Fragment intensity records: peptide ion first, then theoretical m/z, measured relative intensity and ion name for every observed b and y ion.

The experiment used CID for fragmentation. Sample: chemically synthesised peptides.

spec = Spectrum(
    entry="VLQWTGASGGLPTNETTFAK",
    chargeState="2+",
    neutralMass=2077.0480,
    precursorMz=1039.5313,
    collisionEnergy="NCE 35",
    peaks=[
    (365.218, 0.010, "y3"),
    (466.266, 0.020, "y4"),
    (527.298, 0.040, "b4"),
    (567.314, 0.020, "y5"),
    (628.345, 0.030, "b5"),
    (685.367, 0.010, "b6"),
    (696.356, 0.030, "y6"),
    (697.352, 0.010, "y14++"),
    (756.404, 0.070, "b7"),
    (810.399, 0.030, "y7"),
    (843.436, 0.070, "b8"),
    (869.426, 0.100, "y17++"),
    (900.457, 0.030, "b9"),
    (911.447, 0.010, "y8"),
    (933.455, 0.110, "y18++"),
    (957.479, 0.080, "b10"),
    (1008.500, 1.000, "y9"),
    (1070.563, 0.360, "b11"),
    (1121.584, 0.080, "y10"),
    (1178.605, 0.120, "y11"),
    (1235.627, 0.230, "y12"),
    (1268.663, 0.010, "b13"),
    (1322.659, 0.220, "y13"),
    (1393.696, 0.040, "y14"),
    (1450.717, 0.190, "y15"),
    (1511.749, 0.020, "b15"),
    (1551.765, 0.100, "y16"),
    (1612.797, 0.010, "b16"),
    (1713.844, 0.020, "b17"),
    (1737.844, 0.030, "y17"),
    (1860.913, 0.030, "b18"),
    (1931.950, 0.020, "b19")
]
)

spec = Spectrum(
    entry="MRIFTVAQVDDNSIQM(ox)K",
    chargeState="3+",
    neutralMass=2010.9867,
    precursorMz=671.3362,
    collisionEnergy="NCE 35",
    peaks=[
    (288.149, 0.011, "b2"),
    (294.148, 0.355, "y2"),
    (368.687, 0.075, "y6++"),
    (374.712, 0.011, "b6++"),
    (401.233, 0.108, "b3"),
    (410.231, 0.118, "b7++"),
    (422.207, 0.516, "y3"),
    (426.200, 0.075, "y7++"),
    (474.260, 0.495, "b8++"),
    (483.713, 0.194, "y8++"),
    (523.794, 0.441, "b9++"),
    (533.248, 0.301, "y9++"),
    (535.291, 0.290, "y4"),
    (548.301, 0.118, "b4"),
    (581.308, 0.430, "b10++"),
    (597.277, 0.151, "y10++"),
    (622.323, 0.172, "y5"),
    (632.796, 0.204, "y11++"),
    (638.821, 0.194, "b11++"),
    (649.349, 0.086, "b5"),
    (682.330, 0.021, "y12++"),
    (695.843, 0.237, "b12++"),
    (732.854, 0.021, "y13++"),
    (736.366, 0.140, "y6"),
    (739.359, 0.247, "b13++"),
    (748.417, 0.269, "b6"),
    (795.901, 0.462, "b14++"),
    (819.455, 0.376, "b7"),
    (851.393, 0.559, "y7"),
    (859.930, 0.656, "b15++"),
    (862.930, 0.021, "y15++"),
    (933.448, 0.387, "b16++"),
    (940.980, 0.118, "y16++"),
    (947.513, 0.473, "b8"),
    (966.420, 1.000, "y8"),
    (1046.582, 0.065, "b9"),
    (1065.488, 0.258, "y9"),
    (1161.609, 0.021, "b10"),
    (1193.547, 0.032, "y10")
]
)

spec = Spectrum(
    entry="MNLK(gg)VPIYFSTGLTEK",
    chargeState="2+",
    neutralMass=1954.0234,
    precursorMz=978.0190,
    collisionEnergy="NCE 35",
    peaks=[
    (359.175, 0.020, "b3"),
    (377.203, 0.010, "y3"),
    (547.309, 0.010, "y5"),
    (601.313, 0.070, "b4"),
    (648.356, 0.010, "y6"),
    (700.381, 0.340, "b5"),
    (735.388, 0.050, "y7"),
    (798.935, 0.040, "y13++"),
    (855.477, 0.040, "y14++"),
    (882.457, 0.060, "y8"),
    (910.518, 0.050, "b7"),
    (912.499, 0.010, "y15++"),
    (1045.520, 0.080, "y9"),
    (1073.581, 0.030, "b8"),
    (1158.604, 0.010, "y10"),
    (1220.650, 0.030, "b9"),
    (1255.657, 1.000, "y11"),
    (1354.725, 0.230, "y12"),
    (1578.835, 0.010, "b13"),
    (1596.863, 0.020, "y13")
]
)

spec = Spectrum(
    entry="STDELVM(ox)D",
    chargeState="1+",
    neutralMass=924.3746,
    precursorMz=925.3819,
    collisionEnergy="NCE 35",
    peaks=[
    (281.080, 0.030, "y2"),
    (380.149, 0.250, "y3"),
    (433.157, 0.040, "b4"),
    (493.233, 0.140, "y4"),
    (546.241, 0.220, "b5"),
    (622.275, 0.050, "y5"),
    (645.309, 1.000, "b6"),
    (737.302, 0.100, "y6"),
    (792.344, 0.740, "b7")
]
)

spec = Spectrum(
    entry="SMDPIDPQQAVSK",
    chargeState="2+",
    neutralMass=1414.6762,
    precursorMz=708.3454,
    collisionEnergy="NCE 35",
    peaks=[
    (219.080, 0.032, "b2"),
    (234.145, 0.081, "y2"),
    (333.213, 0.032, "y3"),
    (334.107, 0.177, "b3"),
    (404.250, 0.065, "y4"),
    (431.159, 0.048, "b4"),
    (493.269, 0.016, "y9++"),
    (532.309, 0.032, "y5"),
    (544.244, 0.274, "b5"),
    (599.309, 1.000, "y11++"),
    (659.271, 0.484, "b6"),
    (660.367, 0.145, "y6"),
    (664.829, 0.065, "y12++"),
    (757.420, 0.742, "y7"),
    (872.447, 0.758, "y8"),
    (884.382, 0.065, "b8"),
    (985.531, 0.065, "y9"),
    (1012.440, 0.065, "b9"),
    (1082.584, 0.435, "y10"),
    (1083.478, 0.258, "b10"),
    (1182.546, 0.210, "b11"),
    (1197.611, 0.113, "y11"),
    (1269.578, 0.048, "b12")
]
)

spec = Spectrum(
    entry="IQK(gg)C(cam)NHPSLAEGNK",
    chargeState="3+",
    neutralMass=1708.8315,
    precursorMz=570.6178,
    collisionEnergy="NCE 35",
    peaks=[
    (242.150, 0.110, "b2"),
    (242.648, 0.010, "b3++"),
    (318.177, 0.060, "y3"),
    (408.217, 0.210, "y8++"),
    (447.220, 0.030, "y4"),
    (448.214, 0.080, "b6++"),
    (476.746, 0.020, "y9++"),
    (484.288, 0.080, "b3"),
    (518.257, 0.050, "y5"),
    (533.767, 0.070, "y10++"),
    (540.256, 0.030, "b8++"),
    (613.783, 0.150, "y11++"),
    (631.341, 0.040, "y6"),
    (632.317, 0.040, "b10++"),
    (644.318, 0.010, "b4"),
    (696.838, 0.080, "b11++"),
    (718.373, 0.070, "y7"),
    (725.349, 0.010, "b12++"),
    (734.852, 1.000, "y12++"),
    (758.361, 0.010, "b5"),
    (782.370, 0.040, "b13++"),
    (798.881, 0.140, "y13++"),
    (815.426, 0.170, "y8"),
    (895.420, 0.080, "b6")
]
)

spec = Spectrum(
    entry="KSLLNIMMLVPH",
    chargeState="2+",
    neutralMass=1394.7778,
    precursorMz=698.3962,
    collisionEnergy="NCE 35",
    peaks=[
    (253.130, 0.290, "y2"),
    (352.198, 0.030, "y3"),
    (442.302, 0.020, "b4"),
    (465.282, 0.020, "y4"),
    (466.259, 0.010, "b8++"),
    (556.345, 0.010, "b5"),
    (590.833, 0.020, "y10++"),
    (596.323, 0.020, "y5"),
    (620.861, 0.010, "b11++"),
    (634.349, 0.010, "y11++"),
    (669.429, 0.060, "b6"),
    (727.363, 0.040, "y6"),
    (800.470, 0.030, "b7"),
    (840.447, 0.020, "y7"),
    (931.510, 0.030, "b8"),
    (954.490, 0.030, "y8"),
    (1044.594, 0.090, "b9"),
    (1067.574, 0.020, "y9"),
    (1143.663, 1.000, "b10"),
    (1180.658, 0.010, "y10"),
    (1240.716, 0.050, "b11"),
    (1267.690, 0.040, "y11")
]
)

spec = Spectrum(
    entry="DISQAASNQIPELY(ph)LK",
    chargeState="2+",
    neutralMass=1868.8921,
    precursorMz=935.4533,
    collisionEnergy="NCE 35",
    peaks=[
    (503.227, 0.090, "y3"),
    (515.246, 0.020, "b5"),
    (586.283, 0.040, "b6"),
    (616.311, 0.040, "y4"),
    (673.315, 0.020, "b7"),
    (745.353, 0.010, "y5"),
    (777.882, 0.030, "y13++"),
    (787.358, 0.020, "b8"),
    (821.398, 0.100, "y14++"),
    (842.406, 1.000, "y6"),
    (877.940, 0.010, "y15++"),
    (915.417, 0.110, "b9"),
    (955.490, 0.160, "y7"),
    (1028.501, 0.490, "b10"),
    (1083.549, 0.010, "y8"),
    (1197.592, 0.070, "y9"),
    (1254.596, 0.020, "b12"),
    (1284.624, 0.130, "y10"),
    (1355.661, 0.080, "y11"),
    (1367.680, 0.070, "b13"),
    (1426.698, 0.030, "y12"),
    (1610.710, 0.050, "b14"),
    (1723.794, 0.020, "b15")
]
)

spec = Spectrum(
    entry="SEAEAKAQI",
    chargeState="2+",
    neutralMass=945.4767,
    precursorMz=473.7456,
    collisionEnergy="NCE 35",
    peaks=[
    (217.082, 0.590, "b2"),
    (260.160, 0.020, "y2"),
    (288.119, 0.170, "b3"),
    (331.198, 0.040, "y3"),
    (365.708, 0.120, "y7++"),
    (408.198, 0.290, "b8++"),
    (417.162, 0.220, "b4"),
    (430.230, 0.010, "y8++"),
    (459.293, 0.140, "y4"),
    (488.199, 0.080, "b5"),
    (530.330, 0.370, "y5"),
    (616.294, 0.050, "b6"),
    (659.372, 0.280, "y6"),
    (687.331, 0.070, "b7"),
    (730.409, 1.000, "y7"),
    (815.389, 0.320, "b8")
]
)

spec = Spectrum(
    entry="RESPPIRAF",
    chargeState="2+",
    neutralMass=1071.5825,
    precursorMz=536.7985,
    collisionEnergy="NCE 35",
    peaks=[
    (166.086, 0.090, "y1"),
    (235.622, 0.050, "b4++"),
    (237.123, 0.110, "y2"),
    (253.658, 0.030, "y4++"),
    (284.148, 0.100, "b5++"),
    (286.151, 0.230, "b2"),
    (340.690, 0.010, "b6++"),
    (350.711, 0.100, "y6++"),
    (373.183, 0.320, "b3"),
    (393.224, 0.050, "y3"),
    (394.227, 0.020, "y7++"),
    (418.741, 1.000, "b7++"),
    (454.259, 0.520, "b8++"),
    (458.748, 0.030, "y8++"),
    (470.236, 0.090, "b4"),
    (506.309, 0.080, "y4"),
    (567.289, 0.020, "b5"),
    (603.361, 0.100, "y5"),
    (680.373, 0.420, "b6"),
    (700.414, 0.570, "y6"),
    (787.446, 0.610, "y7"),
    (907.511, 0.020, "b8"),
    (916.489, 0.270, "y8")
]
)

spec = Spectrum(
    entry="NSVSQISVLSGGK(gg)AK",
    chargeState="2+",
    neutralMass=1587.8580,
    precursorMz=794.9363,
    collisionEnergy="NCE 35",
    peaks=[
    (301.151, 0.120, "b3"),
    (388.183, 0.050, "b4"),
    (460.288, 0.040, "y3"),
    (480.777, 0.030, "y9++"),
    (516.241, 0.070, "b5"),
    (517.309, 0.130, "y4"),
    (574.331, 0.430, "y5"),
    (601.349, 0.050, "y11++"),
    (629.325, 0.190, "b6"),
    (644.865, 0.140, "y12++"),
    (661.363, 0.700, "y6"),
    (686.365, 0.020, "b13++"),
    (694.399, 0.170, "y13++"),
    (716.357, 0.050, "b7"),
    (721.884, 0.030, "b14++"),
    (737.915, 0.280, "y14++"),
    (774.447, 0.680, "y7"),
    (815.426, 0.060, "b8"),
    (873.515, 0.230, "y8"),
    (928.510, 0.110, "b9"),
    (960.547, 1.000, "y9"),
    (1015.542, 0.060, "b10"),
    (1072.563, 0.010, "b11"),
    (1073.631, 0.270, "y10"),
    (1129.585, 0.010, "b12"),
    (1201.690, 0.100, "y11"),
    (1288.722, 0.250, "y12"),
    (1371.723, 0.060, "b13"),
    (1387.790, 0.010, "y13"),
    (1442.760, 0.080, "b14")
]
)